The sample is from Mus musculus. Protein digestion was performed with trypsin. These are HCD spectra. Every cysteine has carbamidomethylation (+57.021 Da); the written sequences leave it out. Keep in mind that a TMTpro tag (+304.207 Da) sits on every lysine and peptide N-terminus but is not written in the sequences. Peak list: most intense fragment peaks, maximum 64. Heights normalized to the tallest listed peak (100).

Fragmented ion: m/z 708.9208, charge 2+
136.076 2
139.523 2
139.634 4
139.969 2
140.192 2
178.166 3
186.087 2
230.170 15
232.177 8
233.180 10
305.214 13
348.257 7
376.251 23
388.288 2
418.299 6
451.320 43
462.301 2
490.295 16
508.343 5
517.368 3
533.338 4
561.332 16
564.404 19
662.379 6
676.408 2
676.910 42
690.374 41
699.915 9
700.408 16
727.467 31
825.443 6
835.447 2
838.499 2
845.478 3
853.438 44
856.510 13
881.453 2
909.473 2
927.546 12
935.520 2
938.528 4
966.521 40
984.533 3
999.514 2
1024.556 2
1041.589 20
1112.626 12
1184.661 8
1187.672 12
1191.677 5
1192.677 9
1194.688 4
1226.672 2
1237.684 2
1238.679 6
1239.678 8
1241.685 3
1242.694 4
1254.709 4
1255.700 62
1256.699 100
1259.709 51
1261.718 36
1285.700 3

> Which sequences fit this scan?
* ANAEYIK (prob. 99%)

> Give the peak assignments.
136.076,imm(Y)
186.087,internal NA
305.214,tag ion
348.257,a1
376.251,b1
451.320,y1
462.301,a2
490.295,b2
533.338,a3
561.332,b3
564.404,y2
662.379,a4
690.374,b4
699.915,precursor-H2O^2+
700.408,precursor-NH3^2+
727.467,y3
825.443,a5
838.499,y4-H2O
853.438,b5
856.510,y4
927.546,y5
938.528,a6
966.521,b6
1024.556,y6-NH3
1041.589,y6

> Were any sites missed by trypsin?
None.

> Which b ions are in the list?
b1, b2, b3, b4, b5 and b6.

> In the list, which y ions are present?
y1, y2, y3, y4, y5 and y6.

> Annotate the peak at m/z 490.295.
The signal at m/z 490.295 corresponds to b2, namely the first 2 residues (AN), charge 1+.